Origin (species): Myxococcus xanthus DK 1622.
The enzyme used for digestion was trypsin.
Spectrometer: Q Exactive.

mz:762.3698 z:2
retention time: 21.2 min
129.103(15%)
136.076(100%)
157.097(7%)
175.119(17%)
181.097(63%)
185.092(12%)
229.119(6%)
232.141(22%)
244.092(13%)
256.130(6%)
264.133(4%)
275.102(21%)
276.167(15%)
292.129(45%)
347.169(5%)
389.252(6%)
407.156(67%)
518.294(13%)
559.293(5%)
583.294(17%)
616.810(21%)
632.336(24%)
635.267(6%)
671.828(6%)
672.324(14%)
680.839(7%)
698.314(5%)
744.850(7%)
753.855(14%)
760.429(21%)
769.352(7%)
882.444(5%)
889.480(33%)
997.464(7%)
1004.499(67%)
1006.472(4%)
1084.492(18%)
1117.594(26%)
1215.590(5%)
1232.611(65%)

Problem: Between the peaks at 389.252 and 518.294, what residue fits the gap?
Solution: The residue mass of glutamate (E) is 129.043, which matches the gap of 129.042.

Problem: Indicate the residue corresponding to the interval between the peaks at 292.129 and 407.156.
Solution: Subtraction gives 115.027, which matches the residue mass of aspartate (D) (115.027).

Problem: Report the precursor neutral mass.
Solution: Take the m/z, subtract 1.00728, multiply what remains by 2, and you get 1522.725 Da.

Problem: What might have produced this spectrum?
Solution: YQDIDEKNETLR
Confidence: secure

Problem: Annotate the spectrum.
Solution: y1 +R 175.12, y3 +TL 389.25, y4 +E 518.29, y5 +N 632.34, y6 +K 760.43, y7 +E 889.48, y8 +D 1004.50, y9 +I 1117.59, y9^2 559.29, y10 +D 1232.61, y10^2 616.81, y11^2 +Q 680.84, b2 +YQ 292.13, b3 +D 407.16, b5 +ID 635.27, y10-NH3 1215.59, y11-H2O^2 671.83, y11-NH3^2 672.32, b2-NH3 275.10, a2 264.13, prec-NH3^2 753.86, internal DI 229.12, internal QD 244.09, immonium Y 136.08
Another precursor seems to contribute: SPAGQSDIADHVDGR [z=2] - b2 185.09, y2 232.14, b3 256.13, y3 347.17, y5 583.29, y8 882.44, y9 997.46